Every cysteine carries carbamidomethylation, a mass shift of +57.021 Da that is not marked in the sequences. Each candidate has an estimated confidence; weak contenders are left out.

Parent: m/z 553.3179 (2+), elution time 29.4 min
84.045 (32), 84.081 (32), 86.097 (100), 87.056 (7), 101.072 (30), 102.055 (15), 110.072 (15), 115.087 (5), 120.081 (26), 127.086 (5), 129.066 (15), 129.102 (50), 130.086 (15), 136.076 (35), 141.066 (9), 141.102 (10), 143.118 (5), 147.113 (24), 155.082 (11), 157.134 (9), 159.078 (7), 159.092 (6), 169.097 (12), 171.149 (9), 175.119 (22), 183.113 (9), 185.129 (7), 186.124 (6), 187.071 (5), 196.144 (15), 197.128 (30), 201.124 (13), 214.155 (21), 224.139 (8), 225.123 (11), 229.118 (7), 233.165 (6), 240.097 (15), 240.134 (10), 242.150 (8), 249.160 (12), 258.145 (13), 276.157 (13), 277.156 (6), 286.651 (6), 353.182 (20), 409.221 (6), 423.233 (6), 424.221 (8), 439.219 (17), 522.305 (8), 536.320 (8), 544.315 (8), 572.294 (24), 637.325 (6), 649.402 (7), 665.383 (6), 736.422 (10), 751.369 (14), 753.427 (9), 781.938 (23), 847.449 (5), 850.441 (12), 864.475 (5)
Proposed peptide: QLQAILYEK
Confidence: 0.99
Could also be: none close
PTMs: none
Elemental formula: C51H84N12O15
Calculated monoisotopic mass: 1104.6179 Da
Precursor error: +3.0 ppm
Explained intensity: 58%
Bonds covered: 6 of 8
Neutral mass: 1104.621 Da
Residues the ladder does not order: Q1-L2
Fragment matches:
84.045 32 immonium E-H2O
84.081 32 immonium K-NH3
86.097 100 immonium L/I
87.056 7 ?
101.072 30 a1
102.055 15 immonium E
110.072 15 ?
115.087 5 ?
120.081 26 ?
127.086 5 ?
129.066 15 ?
129.102 50 y1-H2O
130.086 15 y1-NH3
136.076 35 immonium Y
141.066 9 ?
141.102 10 ?
143.118 5 ?
147.113 24 y1
155.082 11 ?
157.134 9 internal AI-CO
159.078 7 ?
159.092 6 ?
169.097 12 ?
171.149 9 ?
175.119 22 ?
183.113 9 ?
185.129 7 internal AI
186.124 6 ?
187.071 5 ?
196.144 15 ?
197.128 30 ?
201.124 13 ?
214.155 21 a2
224.139 8 b2-H2O
225.123 11 b2-NH3
229.118 7 ?
233.165 6 ?
240.097 15 ?
240.134 10 ?
242.150 8 b2
249.160 12 internal LY-CO
258.145 13 y2-H2O
276.157 13 y2
277.156 6 internal LY
286.651 6 ?
353.182 20 b3-NH3
409.221 6 ?
423.233 6 b4-H2O
424.221 8 b4-NH3
439.219 17 y3
522.305 8 ?
536.320 8 b5-H2O
544.315 8 p-H2O++
572.294 24 ?
637.325 6 ?
649.402 7 b6-H2O
665.383 6 y5
736.422 10 y6
751.369 14 ?
753.427 9 ?
781.938 23 ?
847.449 5 y7-NH3
850.441 12 ?
864.475 5 y7

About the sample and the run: Enzymatic digestion was performed using trypsin. Which instrument and fragmentation? Q Exactive HF and HCD.